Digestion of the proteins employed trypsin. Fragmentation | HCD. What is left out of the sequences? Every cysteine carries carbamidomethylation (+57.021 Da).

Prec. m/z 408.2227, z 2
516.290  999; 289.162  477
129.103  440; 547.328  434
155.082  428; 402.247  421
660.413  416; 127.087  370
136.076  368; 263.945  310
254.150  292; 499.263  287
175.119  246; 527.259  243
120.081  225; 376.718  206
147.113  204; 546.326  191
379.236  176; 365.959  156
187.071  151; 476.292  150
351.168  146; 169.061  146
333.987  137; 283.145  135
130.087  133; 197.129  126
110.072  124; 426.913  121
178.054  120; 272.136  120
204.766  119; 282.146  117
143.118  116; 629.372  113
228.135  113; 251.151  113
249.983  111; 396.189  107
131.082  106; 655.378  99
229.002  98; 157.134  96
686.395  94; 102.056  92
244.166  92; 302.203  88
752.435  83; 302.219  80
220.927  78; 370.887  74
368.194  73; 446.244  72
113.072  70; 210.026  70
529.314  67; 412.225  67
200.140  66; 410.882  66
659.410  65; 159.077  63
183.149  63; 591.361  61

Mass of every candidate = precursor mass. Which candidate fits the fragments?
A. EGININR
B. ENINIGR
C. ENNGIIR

The answer is A. Series b and y, matched ions: 7 for A, 2 for B and 2 for C.

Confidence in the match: 99%
Explained peaks: 102.056: a1, 159.077: a2, 169.061: b2-H2O, 175.119: y1, 187.071: b2, 272.136: y2-NH3, 282.146: b3-H2O, 289.162: y2, 396.189: b4-H2O, 402.247: y3, 499.263: y4-NH3, 516.290: y4, 629.372: y5, 686.395: y6